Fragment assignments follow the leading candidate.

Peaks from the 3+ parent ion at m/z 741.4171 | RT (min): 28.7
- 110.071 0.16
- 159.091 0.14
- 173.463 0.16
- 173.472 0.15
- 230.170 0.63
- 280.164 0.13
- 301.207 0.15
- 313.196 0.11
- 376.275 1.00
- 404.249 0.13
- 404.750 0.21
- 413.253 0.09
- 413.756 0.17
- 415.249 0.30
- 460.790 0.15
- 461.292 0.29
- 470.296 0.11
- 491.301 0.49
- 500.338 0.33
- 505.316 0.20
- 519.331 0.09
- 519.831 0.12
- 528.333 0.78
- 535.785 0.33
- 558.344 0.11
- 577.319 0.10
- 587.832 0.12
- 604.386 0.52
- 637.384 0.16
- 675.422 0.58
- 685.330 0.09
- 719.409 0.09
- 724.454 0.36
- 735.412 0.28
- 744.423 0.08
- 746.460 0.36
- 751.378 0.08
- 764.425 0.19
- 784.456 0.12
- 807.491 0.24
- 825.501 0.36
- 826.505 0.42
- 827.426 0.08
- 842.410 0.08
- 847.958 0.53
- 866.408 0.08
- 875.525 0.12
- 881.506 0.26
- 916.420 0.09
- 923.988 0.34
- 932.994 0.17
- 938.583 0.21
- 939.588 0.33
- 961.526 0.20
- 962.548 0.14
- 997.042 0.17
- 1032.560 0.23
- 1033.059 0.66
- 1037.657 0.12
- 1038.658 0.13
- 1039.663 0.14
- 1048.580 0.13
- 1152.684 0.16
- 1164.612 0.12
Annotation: intact tag 230.170, b1 301.207, y1 376.275, b2 415.249, y2 491.301, a3 500.338, b3 528.333, y3 604.386, y4 675.422, b5 724.454, precursor-H2O+++ 735.412, y5 746.460, b6-H2O 807.491, b6 825.501, y14++ 847.958, b7 938.583, y16++ 961.526, b8 1037.657, b8 iso1 1038.658, b8 iso2 1039.663, y8 1048.580
Putative peptide: [+229.1629]-ANIPVTLVDSSQAALDK[+229.1629] with a sodium ion in place of a proton (+21.982 Da); the site is not settled
Estimated probability: 0.90
Species: Chaetomium thermophilum

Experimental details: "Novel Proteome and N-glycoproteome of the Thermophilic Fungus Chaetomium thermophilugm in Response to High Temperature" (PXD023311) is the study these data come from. The sample originates from Thermochaetoides thermophila. The sample: strain: CGMCC 3.17990; material: mycelium; medium: CCM medium; time: 3 days growth; temperature: 30, 50 and 55 °C mixed in one TMT set; fraction: 5. Digestion protease: trypsin. Acquired on Q Exactive Plus with HCD.